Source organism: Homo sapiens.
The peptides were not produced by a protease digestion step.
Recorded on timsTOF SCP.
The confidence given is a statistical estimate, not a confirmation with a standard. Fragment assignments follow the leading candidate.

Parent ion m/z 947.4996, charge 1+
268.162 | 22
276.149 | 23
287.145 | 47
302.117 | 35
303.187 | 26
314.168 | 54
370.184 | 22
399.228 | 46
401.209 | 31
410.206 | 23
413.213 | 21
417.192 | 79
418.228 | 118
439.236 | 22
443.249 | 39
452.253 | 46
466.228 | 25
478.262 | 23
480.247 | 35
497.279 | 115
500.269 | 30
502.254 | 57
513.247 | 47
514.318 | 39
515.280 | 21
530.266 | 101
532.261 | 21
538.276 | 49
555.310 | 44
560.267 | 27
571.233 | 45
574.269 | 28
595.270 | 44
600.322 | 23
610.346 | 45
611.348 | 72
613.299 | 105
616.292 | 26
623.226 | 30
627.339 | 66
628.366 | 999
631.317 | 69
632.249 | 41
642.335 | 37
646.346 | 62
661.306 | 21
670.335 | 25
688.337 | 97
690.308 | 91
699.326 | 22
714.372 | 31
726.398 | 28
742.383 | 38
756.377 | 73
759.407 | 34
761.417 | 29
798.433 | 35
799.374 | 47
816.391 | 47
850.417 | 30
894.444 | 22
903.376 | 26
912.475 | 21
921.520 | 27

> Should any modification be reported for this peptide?
No, none.

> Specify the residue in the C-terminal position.
The residue is leucine or isoleucine (L/I).

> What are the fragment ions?
m/z 418.228: y4
m/z 628.366: y6
m/z 759.407: y7
m/z 530.266: b5
m/z 631.317: b6
m/z 688.337: b7
m/z 816.391: b8
m/z 401.209: y4-NH3
m/z 610.346: y6-H2O
m/z 611.348: y6-NH3
m/z 742.383: y7-NH3
m/z 613.299: b6-H2O
m/z 670.335: b7-H2O
m/z 799.374: b8-NH3
m/z 497.279: int. PITGQ

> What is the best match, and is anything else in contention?
STMPITGQL
Certainty: 99%

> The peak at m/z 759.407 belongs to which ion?
Peak at m/z 759.407, assigned y7: the last 7 residues (MPITGQL), charge 1+.